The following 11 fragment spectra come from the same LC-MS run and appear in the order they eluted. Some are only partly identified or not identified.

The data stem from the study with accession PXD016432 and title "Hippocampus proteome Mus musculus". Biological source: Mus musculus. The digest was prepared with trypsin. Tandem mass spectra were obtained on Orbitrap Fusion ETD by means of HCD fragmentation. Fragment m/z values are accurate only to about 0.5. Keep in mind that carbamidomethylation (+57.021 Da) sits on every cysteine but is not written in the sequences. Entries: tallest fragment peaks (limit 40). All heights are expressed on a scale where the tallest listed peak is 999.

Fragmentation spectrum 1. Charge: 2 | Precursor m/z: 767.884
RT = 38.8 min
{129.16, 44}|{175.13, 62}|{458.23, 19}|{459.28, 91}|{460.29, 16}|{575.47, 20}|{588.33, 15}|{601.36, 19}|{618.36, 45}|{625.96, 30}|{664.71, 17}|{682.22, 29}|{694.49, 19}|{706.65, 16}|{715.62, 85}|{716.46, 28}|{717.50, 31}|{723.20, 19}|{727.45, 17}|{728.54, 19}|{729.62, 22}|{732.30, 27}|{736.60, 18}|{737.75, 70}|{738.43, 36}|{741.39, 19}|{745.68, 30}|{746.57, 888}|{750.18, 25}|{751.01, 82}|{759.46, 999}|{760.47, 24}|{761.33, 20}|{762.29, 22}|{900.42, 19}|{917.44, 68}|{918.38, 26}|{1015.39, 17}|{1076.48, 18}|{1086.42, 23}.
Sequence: [+43.0058]-KLFADAEEEQRR
ID confidence: medium, 80%
Peaks accounted for: y1 at 175.13, y3 at 459.28, y3 iso1 at 460.29, y4 at 588.33, b5-NH3 at 601.36, b5 at 618.36, y10^2 at 625.96, y5 at 717.50, y7 at 917.44, y7 iso1 at 918.38, b9 at 1076.48, y9-NH3 at 1086.42

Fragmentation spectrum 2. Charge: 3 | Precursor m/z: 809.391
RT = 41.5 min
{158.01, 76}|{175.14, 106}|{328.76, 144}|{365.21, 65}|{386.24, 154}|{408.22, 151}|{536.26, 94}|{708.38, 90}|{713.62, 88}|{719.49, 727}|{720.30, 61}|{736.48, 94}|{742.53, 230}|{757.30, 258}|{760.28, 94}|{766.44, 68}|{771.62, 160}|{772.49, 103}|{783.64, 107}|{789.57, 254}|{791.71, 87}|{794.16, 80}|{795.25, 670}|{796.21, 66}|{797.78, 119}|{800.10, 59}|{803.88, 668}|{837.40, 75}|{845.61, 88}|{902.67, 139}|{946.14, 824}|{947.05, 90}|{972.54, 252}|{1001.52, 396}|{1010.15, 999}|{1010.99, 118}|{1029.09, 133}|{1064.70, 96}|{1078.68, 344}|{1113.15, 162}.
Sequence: [+43.0058]-NLHQSNFSLSGAQIDDNNPRR
ID confidence: very low, 35%
Peaks accounted for: y1 at 175.14, y5^2 at 328.76, y6^2 at 386.24, b3 at 408.22, b4 at 536.26, y19^3 or y13-H2O^2 at 719.49, y20^3 at 757.30, y15^2 at 845.61, y16^2 at 902.67, y17^2 at 946.14, y18^2 at 1010.15, y19^2 at 1078.68

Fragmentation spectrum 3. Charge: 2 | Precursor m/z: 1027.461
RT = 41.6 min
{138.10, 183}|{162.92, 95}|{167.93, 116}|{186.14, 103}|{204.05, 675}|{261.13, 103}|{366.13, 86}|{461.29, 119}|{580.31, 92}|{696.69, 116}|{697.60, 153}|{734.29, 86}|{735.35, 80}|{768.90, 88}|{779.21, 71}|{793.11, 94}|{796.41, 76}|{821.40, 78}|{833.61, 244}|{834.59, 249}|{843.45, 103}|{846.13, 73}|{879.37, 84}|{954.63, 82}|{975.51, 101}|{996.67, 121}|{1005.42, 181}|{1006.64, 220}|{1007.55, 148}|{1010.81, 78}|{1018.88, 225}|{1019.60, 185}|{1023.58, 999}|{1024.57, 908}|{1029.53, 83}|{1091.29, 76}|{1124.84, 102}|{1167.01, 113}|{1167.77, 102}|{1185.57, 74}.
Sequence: [+43.0058]-NVDKNDEAEYVCIAENK
ID confidence: very low, 30%
Lower-ranked matches: NVDK[+43.0058]NDEAEYVCIAENK [very low, 5%]
Too few site-determining ions to place the modification firmly.
Peaks accounted for, assuming the first: y2 at 261.13, y4 at 461.29, y6 at 734.29, y7 at 833.61, b16^2 at 954.63, y8 at 996.67, prec-H2O^2 at 1018.88

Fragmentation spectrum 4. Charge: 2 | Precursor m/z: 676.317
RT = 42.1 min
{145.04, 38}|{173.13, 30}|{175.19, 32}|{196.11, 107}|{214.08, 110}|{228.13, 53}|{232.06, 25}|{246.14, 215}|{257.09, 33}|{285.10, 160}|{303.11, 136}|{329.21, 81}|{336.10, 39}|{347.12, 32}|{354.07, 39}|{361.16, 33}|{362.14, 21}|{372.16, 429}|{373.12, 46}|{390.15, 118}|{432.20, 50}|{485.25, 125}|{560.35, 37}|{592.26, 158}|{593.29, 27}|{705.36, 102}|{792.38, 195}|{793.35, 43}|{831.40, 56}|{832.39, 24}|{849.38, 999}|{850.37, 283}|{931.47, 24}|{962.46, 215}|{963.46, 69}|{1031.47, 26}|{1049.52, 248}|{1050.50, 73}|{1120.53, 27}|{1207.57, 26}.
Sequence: [+43.0058]-TSASIGSLCADAR
ID confidence: fairly high, 90%
Peaks accounted for: b1 at 145.04, y1 at 175.19, b2-H2O at 214.08, y2-H2O at 228.13, b2 at 232.06, y2 at 246.14, b3-H2O at 285.10, b3 at 303.11, y3 at 361.16, b4-H2O at 372.16, b4 at 390.15, y4 at 432.20, b5-H2O at 485.25, b6 at 560.35, y5 at 592.26, y5 iso1 at 593.29, y6 at 705.36, y7 at 792.38, y7 iso1 at 793.35, y8-H2O at 831.40, y8 at 849.38, y8 iso1 at 850.37, y9 at 962.46, y10-H2O at 1031.47, y10 at 1049.52, y10 iso1 at 1050.50, y11 at 1120.53, y12 at 1207.57

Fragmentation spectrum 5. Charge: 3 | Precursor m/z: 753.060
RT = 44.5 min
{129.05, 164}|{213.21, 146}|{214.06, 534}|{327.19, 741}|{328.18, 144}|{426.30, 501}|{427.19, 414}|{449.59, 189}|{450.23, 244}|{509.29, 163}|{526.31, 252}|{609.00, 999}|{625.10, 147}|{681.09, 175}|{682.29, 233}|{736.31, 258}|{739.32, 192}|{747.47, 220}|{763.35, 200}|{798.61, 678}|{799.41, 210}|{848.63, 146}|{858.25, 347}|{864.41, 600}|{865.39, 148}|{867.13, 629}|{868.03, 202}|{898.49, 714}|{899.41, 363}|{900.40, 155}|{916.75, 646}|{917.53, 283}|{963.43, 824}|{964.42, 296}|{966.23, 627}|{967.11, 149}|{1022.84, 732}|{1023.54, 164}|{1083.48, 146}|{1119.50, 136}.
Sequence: [+43.0058]-AVLVVHPDKATGQPYEQYAK
ID confidence: very low, 35%
Peaks accounted for: y1-H2O at 129.05, b2 at 214.06, b3 at 327.19, b4 at 426.30, y4 at 509.29, y18^3 at 682.29, prec-H2O^3 at 747.47, y14^2 at 798.61, y15^2 at 867.13, y7 at 898.49, y7 iso1 at 899.41, y16^2 at 916.75, y17^2 at 966.23, y18^2 at 1022.84, y9 at 1083.48

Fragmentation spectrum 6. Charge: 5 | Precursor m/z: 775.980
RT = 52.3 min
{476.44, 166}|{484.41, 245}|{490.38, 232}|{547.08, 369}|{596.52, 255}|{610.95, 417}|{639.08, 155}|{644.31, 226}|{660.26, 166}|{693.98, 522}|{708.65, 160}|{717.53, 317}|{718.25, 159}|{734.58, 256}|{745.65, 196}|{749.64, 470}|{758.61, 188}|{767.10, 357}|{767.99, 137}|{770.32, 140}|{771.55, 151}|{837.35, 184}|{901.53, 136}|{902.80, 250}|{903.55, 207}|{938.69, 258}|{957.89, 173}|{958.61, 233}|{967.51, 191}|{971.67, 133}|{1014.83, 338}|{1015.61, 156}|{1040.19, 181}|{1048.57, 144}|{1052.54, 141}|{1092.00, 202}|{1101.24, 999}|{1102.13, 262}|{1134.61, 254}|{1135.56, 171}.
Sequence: SPSPTVHASSTPAVNIQPDIAGGWDWHTKPGGFGMGSK picked at isotope +1
ID confidence: fairly high, 90%
Peaks accounted for: b10^2 at 476.44, b13^2 at 610.95, b14^2 at 660.26, b15^2 at 717.53, y21^3 at 734.58, y9 at 837.35, y18^2 at 938.69, y11-H2O at 1048.57, b11 or y20^2 at 1052.54, y21^2 at 1101.24

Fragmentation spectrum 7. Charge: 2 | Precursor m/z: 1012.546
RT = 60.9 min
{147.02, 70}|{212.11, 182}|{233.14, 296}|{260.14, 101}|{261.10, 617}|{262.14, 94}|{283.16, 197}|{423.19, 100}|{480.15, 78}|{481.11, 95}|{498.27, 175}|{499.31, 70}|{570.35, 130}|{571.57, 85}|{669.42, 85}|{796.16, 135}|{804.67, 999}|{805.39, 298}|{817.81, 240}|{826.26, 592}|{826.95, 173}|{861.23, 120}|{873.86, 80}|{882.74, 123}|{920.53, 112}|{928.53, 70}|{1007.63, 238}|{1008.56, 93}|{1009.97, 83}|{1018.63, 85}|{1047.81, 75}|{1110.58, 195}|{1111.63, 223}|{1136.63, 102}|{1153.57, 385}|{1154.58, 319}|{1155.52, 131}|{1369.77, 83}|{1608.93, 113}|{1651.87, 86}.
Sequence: FLIPNASQPESK[+43.0058]VFYLK
ID confidence: medium, 80%
Peaks accounted for: y1 at 147.02, a2 at 233.14, y2 at 260.14, b2 at 261.10, y3 at 423.19, y4 at 570.35, y5 at 669.42, y14^2 at 826.26, y15^2 or b15^2 at 882.74, y9-NH3 at 1136.63, y9 at 1153.57, y9 iso1 at 1154.58

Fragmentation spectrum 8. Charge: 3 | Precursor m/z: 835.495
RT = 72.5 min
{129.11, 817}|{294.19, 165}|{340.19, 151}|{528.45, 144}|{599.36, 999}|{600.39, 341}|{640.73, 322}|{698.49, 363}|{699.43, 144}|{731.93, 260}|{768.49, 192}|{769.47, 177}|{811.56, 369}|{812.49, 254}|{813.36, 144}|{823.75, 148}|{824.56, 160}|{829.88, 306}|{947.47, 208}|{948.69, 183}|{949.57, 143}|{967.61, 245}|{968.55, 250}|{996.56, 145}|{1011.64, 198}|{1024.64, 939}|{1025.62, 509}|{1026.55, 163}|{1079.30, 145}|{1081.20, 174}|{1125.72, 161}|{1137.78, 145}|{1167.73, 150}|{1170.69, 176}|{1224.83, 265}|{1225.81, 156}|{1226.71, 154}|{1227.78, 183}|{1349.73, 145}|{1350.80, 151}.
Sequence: no reliable match

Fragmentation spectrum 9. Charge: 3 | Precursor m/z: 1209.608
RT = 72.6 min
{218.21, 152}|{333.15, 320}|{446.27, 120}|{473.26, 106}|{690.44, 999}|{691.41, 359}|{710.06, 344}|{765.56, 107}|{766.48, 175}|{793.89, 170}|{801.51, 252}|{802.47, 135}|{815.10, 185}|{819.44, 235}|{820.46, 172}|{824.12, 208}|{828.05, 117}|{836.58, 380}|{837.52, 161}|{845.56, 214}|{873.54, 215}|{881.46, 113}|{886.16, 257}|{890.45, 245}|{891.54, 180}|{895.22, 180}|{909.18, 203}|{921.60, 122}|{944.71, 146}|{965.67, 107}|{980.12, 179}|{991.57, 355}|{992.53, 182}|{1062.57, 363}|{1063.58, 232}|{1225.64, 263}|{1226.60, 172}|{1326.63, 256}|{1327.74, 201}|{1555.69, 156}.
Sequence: no peptide assigned

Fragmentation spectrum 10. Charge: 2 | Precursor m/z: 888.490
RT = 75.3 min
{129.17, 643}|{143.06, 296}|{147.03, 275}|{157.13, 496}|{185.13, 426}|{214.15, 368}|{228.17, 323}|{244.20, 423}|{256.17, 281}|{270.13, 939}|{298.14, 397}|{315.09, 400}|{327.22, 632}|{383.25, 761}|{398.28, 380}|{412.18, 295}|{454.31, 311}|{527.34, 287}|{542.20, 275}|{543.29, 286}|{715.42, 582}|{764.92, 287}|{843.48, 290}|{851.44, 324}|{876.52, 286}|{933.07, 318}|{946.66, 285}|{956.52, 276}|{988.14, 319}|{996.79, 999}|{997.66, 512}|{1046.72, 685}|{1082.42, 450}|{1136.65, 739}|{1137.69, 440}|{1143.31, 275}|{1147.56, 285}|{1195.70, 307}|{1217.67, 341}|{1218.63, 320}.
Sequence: [+43.0058]-AVLAELPQQVVQYFK
ID confidence: low, 40%
Peaks accounted for: y1-H2O at 129.17, y1 at 147.03, b2 at 214.15, b3 at 327.22, b4 at 398.28, b5 at 527.34, y9 at 1136.65, y9 iso1 at 1137.69

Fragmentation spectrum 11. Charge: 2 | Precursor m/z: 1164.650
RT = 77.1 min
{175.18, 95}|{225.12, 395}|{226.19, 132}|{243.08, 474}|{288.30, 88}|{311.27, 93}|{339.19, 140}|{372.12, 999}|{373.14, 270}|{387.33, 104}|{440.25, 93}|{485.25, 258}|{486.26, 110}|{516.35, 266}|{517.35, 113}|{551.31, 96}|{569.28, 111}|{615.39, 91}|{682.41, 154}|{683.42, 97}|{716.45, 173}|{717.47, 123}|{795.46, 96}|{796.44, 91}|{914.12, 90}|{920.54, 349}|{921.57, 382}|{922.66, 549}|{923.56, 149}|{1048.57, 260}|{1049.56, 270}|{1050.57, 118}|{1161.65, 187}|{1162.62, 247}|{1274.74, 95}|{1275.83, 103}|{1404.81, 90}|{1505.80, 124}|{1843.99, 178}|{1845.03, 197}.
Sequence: [+43.0058]-SIEIPAGLTELLQGFTVEVLR
ID confidence: fairly high, 90%
Peaks accounted for: y1 at 175.18, y2 at 288.30, b3 at 373.14, y3 at 387.33, b4 at 486.26, y4 at 516.35, y4 iso1 at 517.35, y5 at 615.39, y6 at 716.45, y8 at 920.54, y9 at 1048.57, y10 at 1161.65, y11 at 1274.74